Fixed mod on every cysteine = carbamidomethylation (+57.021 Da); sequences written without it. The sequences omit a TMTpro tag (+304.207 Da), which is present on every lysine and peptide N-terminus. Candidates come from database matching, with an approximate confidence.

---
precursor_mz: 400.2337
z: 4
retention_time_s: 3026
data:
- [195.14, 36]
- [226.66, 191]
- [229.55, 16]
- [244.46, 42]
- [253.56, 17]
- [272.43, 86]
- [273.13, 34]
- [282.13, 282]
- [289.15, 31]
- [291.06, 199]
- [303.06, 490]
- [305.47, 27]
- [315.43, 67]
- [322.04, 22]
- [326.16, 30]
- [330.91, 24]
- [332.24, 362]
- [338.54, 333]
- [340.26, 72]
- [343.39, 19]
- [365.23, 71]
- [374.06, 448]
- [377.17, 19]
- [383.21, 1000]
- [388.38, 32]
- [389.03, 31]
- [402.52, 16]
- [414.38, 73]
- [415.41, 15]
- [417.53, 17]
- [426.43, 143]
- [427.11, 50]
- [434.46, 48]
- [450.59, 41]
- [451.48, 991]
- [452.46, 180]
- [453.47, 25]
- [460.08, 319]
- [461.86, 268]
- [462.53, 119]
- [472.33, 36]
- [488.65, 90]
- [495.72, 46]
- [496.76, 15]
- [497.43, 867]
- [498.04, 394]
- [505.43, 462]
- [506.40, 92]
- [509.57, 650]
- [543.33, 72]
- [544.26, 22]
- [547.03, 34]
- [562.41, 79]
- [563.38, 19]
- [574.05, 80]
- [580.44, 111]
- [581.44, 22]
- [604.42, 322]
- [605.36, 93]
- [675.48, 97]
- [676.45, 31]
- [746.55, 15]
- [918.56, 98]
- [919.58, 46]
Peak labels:
- 291.06: y2++
- 340.26: y3++
- 374.06: b5++
- 426.43: y5++
- 451.48: y1
- 452.46: y1 iso1
- 460.08: b7++
- 461.86: y6++
- 497.43: y7++
- 505.43: b2
- 506.40: b2 iso1
- 509.57: b8++
- 547.03: y8++
- 562.41: y2-H2O
- 563.38: y2-H2O iso1
- 574.05: b9++
- 580.44: y2
- 581.44: y2 iso1
- 604.42: b3
- 605.36: b3 iso1
- 675.48: b4
- 676.45: b4 iso1
- 746.55: b5
- 918.56: b7
- 919.58: b7 iso1
Interpretation: EAVAAGDVEK as its M+1 isotope
Match confidence: good
Modified residues: only the fixed ones; Chemical formula: C57[13C]14H119N13[15N]4O23; Calculated monoisotopic mass: 1595.9016 Da; Matched intensity: 57%; Bonds covered: 7 of 9; Residues the ladder does not order: E1-A2, G6-D7

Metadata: Sampled organism(s): Streptomyces venezuelae. Sample conditions: strain: NRRL B-65442; material: mycelium from agar colonies; time: 5 days; mixed channels: wild type and mtrA deletion, each on MYM agar and R2YE agar; genome: NZ_CP018074.1. The protease here was trypsin. Peptides were fragmented with CID and the spectra were recorded on Orbitrap Eclipse. Fragment m/z values are accurate only to about 0.5.